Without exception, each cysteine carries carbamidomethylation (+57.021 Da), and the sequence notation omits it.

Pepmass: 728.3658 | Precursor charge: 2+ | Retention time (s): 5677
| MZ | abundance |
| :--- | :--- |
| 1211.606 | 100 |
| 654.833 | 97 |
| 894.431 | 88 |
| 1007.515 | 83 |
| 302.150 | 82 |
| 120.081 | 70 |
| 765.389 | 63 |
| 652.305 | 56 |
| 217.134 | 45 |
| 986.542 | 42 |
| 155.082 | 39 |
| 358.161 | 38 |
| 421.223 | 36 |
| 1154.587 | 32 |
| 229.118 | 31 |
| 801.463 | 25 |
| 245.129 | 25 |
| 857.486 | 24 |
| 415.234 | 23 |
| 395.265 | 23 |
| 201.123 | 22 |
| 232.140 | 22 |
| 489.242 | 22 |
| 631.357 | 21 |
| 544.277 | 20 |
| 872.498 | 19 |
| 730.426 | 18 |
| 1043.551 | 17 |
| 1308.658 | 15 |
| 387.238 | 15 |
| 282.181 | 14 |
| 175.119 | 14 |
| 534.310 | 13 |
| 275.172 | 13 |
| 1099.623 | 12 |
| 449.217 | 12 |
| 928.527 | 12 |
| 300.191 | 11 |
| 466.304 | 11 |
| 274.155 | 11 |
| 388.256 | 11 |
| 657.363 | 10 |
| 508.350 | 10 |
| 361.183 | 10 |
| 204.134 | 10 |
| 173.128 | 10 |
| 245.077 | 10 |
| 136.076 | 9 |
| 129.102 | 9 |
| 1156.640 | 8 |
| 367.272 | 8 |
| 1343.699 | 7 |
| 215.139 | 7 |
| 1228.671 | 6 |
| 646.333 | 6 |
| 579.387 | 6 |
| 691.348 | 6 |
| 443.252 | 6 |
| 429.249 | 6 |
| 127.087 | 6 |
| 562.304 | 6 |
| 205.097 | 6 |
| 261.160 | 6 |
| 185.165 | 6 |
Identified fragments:
* 120.081 = imm(F)
* 127.087 = int(PG-CO)
* 136.076 = imm(Y)
* 155.082 = int(PG)
* 175.119 = y1
* 205.097 = int(GF)
* 217.134 = a2
* 232.140 = y2
* 245.129 = b2
* 261.160 = int(FL)
* 274.155 = a3
* 302.150 = b3
* 361.183 = y3
* 415.234 = int(PGFL)
* 421.223 = a4
* 449.217 = b4
* 489.242 = y4
* 534.310 = a5
* 544.277 = int(PGFLE)
* 562.304 = b5
* 652.305 = y5
* 654.833 = y11²⁺
* 657.363 = int(PGFLEL)
* 691.348 = b6
* 765.389 = y6
* 894.431 = y7
* 1007.515 = y8
* 1154.587 = y9
* 1211.606 = y10
* 1308.658 = y11
Interpretation: FPGFLELYQEGR (prob. 0.99)
Calculated monoisotopic mass: 1454.7194 Da | Bond coverage: 11 of 11 | Observed mass: 1454.717 Da
Probable co-eluting peptide: IDEINAAVGWLAGK (2+), giving y2 204.134, b2 229.118, y3 275.172, b3 358.161, y4 388.256, y6 631.357, y7 730.426, y8 801.463, y9 872.498, y10 986.542, y11 1099.623, y12 1228.671, y13 1343.699

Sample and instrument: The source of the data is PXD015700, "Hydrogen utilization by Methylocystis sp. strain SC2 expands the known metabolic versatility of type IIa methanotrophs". The material is from Methylocystis hydrogenophila. Recorded for this sample: strain: SC2; material: cells. The digestion used trypsin. What were the spectra measured on? Q Exactive.